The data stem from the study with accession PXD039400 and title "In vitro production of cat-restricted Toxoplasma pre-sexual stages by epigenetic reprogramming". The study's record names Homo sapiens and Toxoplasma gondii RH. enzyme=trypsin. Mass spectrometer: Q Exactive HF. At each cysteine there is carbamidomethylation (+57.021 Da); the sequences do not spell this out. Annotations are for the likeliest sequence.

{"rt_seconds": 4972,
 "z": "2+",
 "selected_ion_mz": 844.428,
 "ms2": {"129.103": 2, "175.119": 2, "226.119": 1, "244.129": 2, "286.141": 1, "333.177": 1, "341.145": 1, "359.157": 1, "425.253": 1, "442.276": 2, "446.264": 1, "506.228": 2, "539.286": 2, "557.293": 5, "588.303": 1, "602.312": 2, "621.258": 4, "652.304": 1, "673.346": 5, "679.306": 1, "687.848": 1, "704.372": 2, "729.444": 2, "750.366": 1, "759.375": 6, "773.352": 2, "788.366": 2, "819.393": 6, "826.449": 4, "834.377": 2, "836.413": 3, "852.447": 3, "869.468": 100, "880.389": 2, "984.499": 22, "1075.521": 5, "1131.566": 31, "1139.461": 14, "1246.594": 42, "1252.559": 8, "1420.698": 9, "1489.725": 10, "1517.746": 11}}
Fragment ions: 175.119 y1, 244.129 int(DK), 359.157 int(DKD), 425.253 y4-NH3, 442.276 y4, 506.228 int(DKDF), 539.286 b5-H2O, 557.293 b5, 602.312 y5, 652.304 b12^2, 673.346 y6, 687.848 y12^2, 704.372 b6, 819.393 b7, 852.447 y8-NH3, 869.468 y8, 984.499 y9, 1131.566 y10, 1246.594 b11, 1489.725 y13
Ranked matches:
  VVDKDFDPVACGPIR | 99%
Theoretical neutral mass: 1686.8399 Da | Explained intensity: 75% | Backbone bonds with an ion: 10 of 14 | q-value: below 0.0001